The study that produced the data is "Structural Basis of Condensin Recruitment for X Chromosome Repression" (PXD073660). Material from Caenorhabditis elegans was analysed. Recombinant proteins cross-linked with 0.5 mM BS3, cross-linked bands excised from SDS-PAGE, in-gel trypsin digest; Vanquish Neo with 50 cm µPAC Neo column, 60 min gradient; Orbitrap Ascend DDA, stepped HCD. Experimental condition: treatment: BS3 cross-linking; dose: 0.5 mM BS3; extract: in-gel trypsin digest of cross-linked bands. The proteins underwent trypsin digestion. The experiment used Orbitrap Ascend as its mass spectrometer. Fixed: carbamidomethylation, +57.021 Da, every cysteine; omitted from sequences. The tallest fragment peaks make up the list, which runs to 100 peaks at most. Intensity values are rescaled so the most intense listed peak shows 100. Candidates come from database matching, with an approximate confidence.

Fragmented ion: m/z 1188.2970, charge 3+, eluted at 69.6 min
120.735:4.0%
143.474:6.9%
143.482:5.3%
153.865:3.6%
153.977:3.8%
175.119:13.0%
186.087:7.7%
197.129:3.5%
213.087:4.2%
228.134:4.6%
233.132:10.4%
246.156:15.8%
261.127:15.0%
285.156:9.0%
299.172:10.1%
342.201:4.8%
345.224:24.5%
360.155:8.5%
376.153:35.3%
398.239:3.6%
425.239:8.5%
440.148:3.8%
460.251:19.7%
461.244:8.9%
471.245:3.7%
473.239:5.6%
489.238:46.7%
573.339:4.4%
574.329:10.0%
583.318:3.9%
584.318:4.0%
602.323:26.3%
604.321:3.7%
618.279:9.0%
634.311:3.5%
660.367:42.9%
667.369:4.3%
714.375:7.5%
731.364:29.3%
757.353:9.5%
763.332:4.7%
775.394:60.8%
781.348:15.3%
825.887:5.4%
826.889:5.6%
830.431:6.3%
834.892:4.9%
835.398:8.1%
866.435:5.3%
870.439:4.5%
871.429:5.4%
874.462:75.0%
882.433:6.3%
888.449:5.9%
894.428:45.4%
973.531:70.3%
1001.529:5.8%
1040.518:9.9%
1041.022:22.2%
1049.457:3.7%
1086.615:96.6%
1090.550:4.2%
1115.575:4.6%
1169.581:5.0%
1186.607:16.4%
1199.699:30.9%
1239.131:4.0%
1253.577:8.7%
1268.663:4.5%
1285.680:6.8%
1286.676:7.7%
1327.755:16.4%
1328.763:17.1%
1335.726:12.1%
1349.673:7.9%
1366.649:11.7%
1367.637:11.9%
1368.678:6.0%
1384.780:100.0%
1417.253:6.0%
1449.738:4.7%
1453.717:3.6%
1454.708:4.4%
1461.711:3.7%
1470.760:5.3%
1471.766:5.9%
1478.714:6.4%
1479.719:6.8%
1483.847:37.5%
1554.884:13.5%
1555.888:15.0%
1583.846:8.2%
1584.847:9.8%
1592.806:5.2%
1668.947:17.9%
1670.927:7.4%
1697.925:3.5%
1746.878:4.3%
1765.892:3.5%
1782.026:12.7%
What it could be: {"M[+15.9949]IDLIEYPDFISNTILNAVGQILVVDSLDVAR": 0.99}
Mods: oxidation on M1
Theoretical neutral mass: 3561.8640 Da
Mass error: +1.4 ppm
Explained intensity: 73%
Bonds covered: 24 of 31
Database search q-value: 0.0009
Protein's organism: Caenorhabditis elegans
Assignments:
- y1, 175.119
- y2, 246.156
- y3, 345.224
- y4, 460.251
- y5, 573.339
- y6, 660.367
- y7, 775.394
- y8, 874.462
- y9, 973.531
- y10, 1086.615
- y11, 1199.699
- y12, 1327.755
- y13, 1384.780
- y14, 1483.847
- y15, 1554.884
- y17, 1782.026
- b2, 261.127
- b3, 376.153
- b4, 489.238
- b5, 602.323
- b6, 731.364
- b7, 894.428
- b10, 1253.577
- b11, 1366.649
- b2-CH4SO, 197.129
- b4-CH4SO, 425.239
- b6-CH4SO, 667.369
- b7-CH4SO, 830.431
- a2, 233.132
- a4, 461.244
- a5, 574.329
- a7, 866.435
- internal NA, 186.087
- internal PD, 213.087
- internal LN, 228.134
- internal NAV, 285.156
- internal LNA, 299.172
- internal IDL, 342.201
- internal PDF, 360.155
- internal LNAV, 398.239
- internal DLIE, 471.245
- internal PDFI, 473.239
- y12 13C, 1328.763
- y15 13C, 1555.888